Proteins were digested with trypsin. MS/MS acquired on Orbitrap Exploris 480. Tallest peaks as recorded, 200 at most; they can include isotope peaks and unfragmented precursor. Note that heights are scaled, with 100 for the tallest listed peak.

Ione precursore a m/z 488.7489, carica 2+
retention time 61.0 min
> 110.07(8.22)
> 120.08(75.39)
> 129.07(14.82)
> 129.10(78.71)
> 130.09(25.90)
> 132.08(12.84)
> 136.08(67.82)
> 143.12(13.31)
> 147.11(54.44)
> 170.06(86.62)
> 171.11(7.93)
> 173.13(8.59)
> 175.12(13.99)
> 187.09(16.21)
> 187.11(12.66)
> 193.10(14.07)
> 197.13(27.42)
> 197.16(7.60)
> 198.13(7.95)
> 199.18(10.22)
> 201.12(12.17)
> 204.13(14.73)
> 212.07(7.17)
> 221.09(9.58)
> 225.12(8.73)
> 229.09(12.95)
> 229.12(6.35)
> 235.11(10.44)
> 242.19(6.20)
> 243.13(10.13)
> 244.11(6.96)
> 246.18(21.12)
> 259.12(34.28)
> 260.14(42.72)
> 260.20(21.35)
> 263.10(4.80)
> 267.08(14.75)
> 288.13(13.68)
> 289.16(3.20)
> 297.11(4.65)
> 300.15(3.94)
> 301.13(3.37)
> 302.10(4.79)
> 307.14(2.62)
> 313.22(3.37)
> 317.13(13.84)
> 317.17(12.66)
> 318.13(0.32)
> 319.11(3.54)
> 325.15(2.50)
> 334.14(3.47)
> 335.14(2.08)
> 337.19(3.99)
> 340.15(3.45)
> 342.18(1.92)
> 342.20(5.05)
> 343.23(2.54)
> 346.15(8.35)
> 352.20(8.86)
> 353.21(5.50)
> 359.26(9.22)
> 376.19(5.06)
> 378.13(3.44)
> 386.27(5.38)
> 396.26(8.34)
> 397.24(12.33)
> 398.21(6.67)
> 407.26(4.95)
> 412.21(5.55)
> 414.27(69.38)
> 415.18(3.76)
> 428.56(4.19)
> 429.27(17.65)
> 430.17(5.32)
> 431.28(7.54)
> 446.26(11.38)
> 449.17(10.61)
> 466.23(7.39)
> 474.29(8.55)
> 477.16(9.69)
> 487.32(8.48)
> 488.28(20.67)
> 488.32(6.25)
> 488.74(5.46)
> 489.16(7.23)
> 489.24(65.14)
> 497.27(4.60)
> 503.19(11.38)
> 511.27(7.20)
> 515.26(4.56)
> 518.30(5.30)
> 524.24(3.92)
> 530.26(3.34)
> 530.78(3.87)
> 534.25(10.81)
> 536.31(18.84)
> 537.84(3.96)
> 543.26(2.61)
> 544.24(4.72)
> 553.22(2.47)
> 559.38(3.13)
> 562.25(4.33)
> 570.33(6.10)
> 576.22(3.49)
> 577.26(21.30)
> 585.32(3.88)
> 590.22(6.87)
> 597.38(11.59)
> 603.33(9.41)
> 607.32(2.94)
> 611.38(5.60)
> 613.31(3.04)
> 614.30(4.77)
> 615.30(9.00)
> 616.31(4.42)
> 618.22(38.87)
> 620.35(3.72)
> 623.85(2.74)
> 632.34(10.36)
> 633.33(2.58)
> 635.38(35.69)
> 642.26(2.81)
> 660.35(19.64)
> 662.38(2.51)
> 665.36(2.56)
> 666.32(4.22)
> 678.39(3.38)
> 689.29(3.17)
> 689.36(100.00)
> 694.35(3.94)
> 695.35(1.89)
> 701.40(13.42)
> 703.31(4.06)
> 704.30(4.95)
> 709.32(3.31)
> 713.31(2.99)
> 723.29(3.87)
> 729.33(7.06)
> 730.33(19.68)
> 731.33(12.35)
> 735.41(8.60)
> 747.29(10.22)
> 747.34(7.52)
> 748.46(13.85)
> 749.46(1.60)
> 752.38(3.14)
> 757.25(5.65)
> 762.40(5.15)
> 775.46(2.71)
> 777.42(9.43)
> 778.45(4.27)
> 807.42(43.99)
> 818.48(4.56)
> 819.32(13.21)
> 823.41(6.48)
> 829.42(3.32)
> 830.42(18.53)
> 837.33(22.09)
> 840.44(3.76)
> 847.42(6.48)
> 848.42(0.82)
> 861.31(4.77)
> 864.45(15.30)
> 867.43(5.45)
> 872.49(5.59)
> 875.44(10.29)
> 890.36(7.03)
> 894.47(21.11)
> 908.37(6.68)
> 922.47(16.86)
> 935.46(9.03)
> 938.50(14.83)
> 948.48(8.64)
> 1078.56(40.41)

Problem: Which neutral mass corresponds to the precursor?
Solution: In daltons, 975.483, from (m/z − 1.00728) × 2.

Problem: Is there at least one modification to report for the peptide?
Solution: Modifications to report: none.

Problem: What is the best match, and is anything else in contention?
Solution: TWGWGELK
Posterior probability: 99%
Close rivals: none close

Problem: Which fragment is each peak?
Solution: y1-H2O (129.10), y1-NH3 (130.09), y1 (147.11), y2-H2O (242.19), a2 (260.14), y2 (260.20), b2 (288.13), y4 (446.26), y5 (632.34), y6 (689.36), y7 (875.44)

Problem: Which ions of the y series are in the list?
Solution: y1, y2, y4, y5, y6 and y7.

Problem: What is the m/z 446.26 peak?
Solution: m/z 446.26 = y4; the last 4 residues (GELK), charge 1+.

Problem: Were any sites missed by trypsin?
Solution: No.